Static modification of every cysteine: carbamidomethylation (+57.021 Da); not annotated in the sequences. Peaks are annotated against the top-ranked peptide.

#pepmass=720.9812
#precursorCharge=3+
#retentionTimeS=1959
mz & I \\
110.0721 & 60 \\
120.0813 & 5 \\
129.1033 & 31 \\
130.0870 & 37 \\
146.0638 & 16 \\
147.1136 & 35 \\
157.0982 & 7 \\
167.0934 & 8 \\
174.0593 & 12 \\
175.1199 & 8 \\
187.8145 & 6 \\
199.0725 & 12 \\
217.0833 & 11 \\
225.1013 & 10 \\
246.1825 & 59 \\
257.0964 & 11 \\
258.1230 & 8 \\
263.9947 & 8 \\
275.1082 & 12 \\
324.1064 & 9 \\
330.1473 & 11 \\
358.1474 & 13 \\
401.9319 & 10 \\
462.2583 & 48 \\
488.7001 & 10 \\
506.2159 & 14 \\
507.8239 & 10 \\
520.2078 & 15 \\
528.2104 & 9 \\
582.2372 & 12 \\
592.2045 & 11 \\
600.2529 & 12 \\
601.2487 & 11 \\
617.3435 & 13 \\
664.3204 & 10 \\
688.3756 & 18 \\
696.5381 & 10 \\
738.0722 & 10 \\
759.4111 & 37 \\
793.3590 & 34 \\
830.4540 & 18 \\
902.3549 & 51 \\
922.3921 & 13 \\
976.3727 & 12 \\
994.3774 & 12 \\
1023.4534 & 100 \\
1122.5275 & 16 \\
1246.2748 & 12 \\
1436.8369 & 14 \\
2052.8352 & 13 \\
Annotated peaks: 1023.4534 is y9, 110.0721 is imm. H, 246.1825 is y2, 902.3549 is b8, 462.2583 is y4, 130.0870 is y1-NH3, 147.1136 is y1, 793.3590 is y7, 129.1033 is y1-H2O, 1122.5275 is y10, 146.0638 is a1, 520.2078 is b9²⁺, 922.3921 is y8, 358.1474 is b3-H2O, 275.1082 is b2, 199.0725 is int. ES-H2O, 600.2529 is b5, 582.2372 is b5-H2O, 174.0593 is b1, 217.0833 is int. ES, 257.0964 is b2-H2O, 225.1013 is int. SH, 664.3204 is y6
Match: [Acetyl]-MTTSHMNGHVTEESDSEVK [99%]
Monoisotopic mass: 2159.9099 Da; Mass error: +5.5 ppm; Backbone bonds with an ion: 12 of 18; From protein: Protein PALS1 (PALS1, Q8N3R9); Location: 1-19; Observed mass: 2159.922 Da; Order taken from the database: T3-H5, M6-G8, S14-D15, S16-E17

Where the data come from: Derived from Homo sapiens. Digestion of the proteins employed trypsin. Frag. method: HCD.